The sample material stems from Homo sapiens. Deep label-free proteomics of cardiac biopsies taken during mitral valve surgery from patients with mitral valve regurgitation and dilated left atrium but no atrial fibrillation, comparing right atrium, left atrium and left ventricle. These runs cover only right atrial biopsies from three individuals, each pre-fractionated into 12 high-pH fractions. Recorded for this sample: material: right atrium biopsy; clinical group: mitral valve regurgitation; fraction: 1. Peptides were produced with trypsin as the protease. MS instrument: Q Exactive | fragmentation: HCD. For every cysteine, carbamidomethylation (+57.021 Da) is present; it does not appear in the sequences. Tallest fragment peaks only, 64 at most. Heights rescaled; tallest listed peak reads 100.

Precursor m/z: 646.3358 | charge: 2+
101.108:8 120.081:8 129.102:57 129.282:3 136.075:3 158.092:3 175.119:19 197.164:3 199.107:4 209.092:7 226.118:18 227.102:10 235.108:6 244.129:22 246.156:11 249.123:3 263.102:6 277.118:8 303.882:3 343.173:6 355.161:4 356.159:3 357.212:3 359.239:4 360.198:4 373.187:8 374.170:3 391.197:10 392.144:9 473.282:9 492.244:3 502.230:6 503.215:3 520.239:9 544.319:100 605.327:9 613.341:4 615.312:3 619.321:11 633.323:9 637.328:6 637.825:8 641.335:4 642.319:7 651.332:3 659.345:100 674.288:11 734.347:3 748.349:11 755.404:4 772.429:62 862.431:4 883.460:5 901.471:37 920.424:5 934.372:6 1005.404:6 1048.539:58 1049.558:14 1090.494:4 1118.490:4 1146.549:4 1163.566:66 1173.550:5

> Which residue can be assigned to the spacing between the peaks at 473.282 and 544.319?
The gap is 71.037, which matches alanine (A), residue mass 71.037.

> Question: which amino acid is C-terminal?
The residue is arginine (R).

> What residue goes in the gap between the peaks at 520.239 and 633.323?
The peaks are 113.084 apart, matching leucine or isoleucine (L/I) with residue mass 113.084.

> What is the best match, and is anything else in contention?
KDFELN[+0.9840]ALNAR
How sure: 0.99

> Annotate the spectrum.
544.319 y5; 659.345 y6; 1163.566 y10; 772.429 y7; 1048.539 y9; 901.471 y8; 244.129 b2; 175.119 y1; 226.118 b2-18; 246.156 y2; 748.349 b6; 227.102 b2-17; 391.197 b3; 473.282 y4; 633.323 b5; 520.239 b4; 605.327 a5; 392.144 internal-DFE; 637.825 precursor-17(2+); 373.187 b3-18; 101.108 a1; 120.081 imm F; 277.118 internal-FE; 642.319 y6-17; 637.328 precursor-18(2+); 235.108 internal-DF-28; 502.230 b4-18; 343.173 y3-17; 263.102 internal-DF; 883.460 y8-18; 1146.549 y10-17; 360.198 y3; 755.404 y7-17; 492.244 a4; 503.215 b4-17; 158.092 y1-17; 615.312 b5-18; 374.170 b3-17; 249.123 internal-FE-28

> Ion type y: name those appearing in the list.
y1, y2, y3, y4, y5, y6, y7, y8, y9 and y10.